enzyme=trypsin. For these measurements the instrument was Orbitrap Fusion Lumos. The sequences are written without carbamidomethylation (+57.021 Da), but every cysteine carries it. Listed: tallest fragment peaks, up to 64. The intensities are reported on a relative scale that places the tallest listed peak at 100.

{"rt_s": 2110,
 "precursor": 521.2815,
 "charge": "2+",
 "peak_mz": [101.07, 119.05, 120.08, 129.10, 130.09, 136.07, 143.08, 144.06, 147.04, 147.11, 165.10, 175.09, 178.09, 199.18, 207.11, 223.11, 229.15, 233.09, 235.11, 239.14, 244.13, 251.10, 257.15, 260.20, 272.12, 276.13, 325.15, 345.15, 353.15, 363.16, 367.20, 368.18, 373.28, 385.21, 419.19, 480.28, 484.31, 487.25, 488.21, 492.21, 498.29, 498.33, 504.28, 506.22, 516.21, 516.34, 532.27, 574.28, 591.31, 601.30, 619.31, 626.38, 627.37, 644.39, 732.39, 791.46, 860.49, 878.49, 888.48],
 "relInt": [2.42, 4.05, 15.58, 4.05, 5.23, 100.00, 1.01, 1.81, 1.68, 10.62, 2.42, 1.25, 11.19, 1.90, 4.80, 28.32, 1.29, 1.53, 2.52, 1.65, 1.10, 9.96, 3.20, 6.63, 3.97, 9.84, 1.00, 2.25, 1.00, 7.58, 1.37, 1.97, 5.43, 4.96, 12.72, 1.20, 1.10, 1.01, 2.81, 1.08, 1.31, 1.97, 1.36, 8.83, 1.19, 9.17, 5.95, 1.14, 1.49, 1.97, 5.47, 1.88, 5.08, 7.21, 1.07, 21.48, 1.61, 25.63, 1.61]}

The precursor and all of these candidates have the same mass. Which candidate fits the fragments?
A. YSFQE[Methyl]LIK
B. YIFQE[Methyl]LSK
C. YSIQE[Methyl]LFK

A fits best. Matched b and y ions by option: 8 for A, 2 for B and 4 for C.

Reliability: 0.90
Identified fragments:
101.07	imm Q
120.08	imm F
129.10	y1-H2O
130.09	y1-NH3
136.07	imm Y
147.11	y1
207.11	internal SF-CO
223.11	a2
229.15	internal E[Methyl]L-CO
233.09	b2-H2O
235.11	internal SF
239.14	internal E[Methyl]L-H2O
244.13	internal QE[Methyl]-CO
251.10	b2
257.15	internal E[Methyl]L
260.20	y2
272.12	internal QE[Methyl]
276.13	internal FQ
345.15	internal SFQ-H2O
363.16	internal SFQ
367.20	internal QE[Methyl]L-H2O
373.28	y3
385.21	internal QE[Methyl]L
419.19	internal FQE[Methyl]
498.29	internal QE[Methyl]LI
498.33	y4-H2O
506.22	internal SFQE[Methyl]
516.34	y4
532.27	internal FQE[Methyl]L
626.38	y5-H2O
627.37	y5-NH3
644.39	y5
791.46	y6
860.49	y7-H2O
878.49	y7